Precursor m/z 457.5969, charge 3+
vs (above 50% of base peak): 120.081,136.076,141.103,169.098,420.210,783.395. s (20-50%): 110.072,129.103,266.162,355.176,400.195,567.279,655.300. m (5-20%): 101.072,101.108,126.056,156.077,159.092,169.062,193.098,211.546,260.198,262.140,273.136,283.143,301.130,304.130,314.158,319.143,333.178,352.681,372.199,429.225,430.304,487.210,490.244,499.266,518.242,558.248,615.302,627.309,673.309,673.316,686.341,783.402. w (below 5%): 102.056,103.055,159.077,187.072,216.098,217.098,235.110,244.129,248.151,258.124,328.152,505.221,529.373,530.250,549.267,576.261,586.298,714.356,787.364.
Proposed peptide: RNEVSQQVAVLK
Certainty: probable, 90%
Next best: none
Precursor error: +0.8 ppm
Explained intensity: 12%
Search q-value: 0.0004
Protein's organism: Bacillus subtilis
Residues whose order the peaks leave open: R1-E3, A9-V10, L11-K12
Marked peaks:
* 101.07 = Q immonium
* 101.11 = K immonium
* 102.06 = E immonium
* 129.10 = y(1)-H2O
* 260.20 = y(2)
* 372.20 = a(3)
* 400.20 = b(3)
* 430.30 = y(4)
* 499.27 = b(4)
* 529.37 = y(5)
* 586.30 = b(5)
* 714.36 = b(6)

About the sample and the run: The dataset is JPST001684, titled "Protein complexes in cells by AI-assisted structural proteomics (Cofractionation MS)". The specimen is from Bacillus subtilis subsp. subtilis str. 168. Recorded for this sample: strain: 168. The proteins had been digested by trypsin. Data were collected on Q Exactive.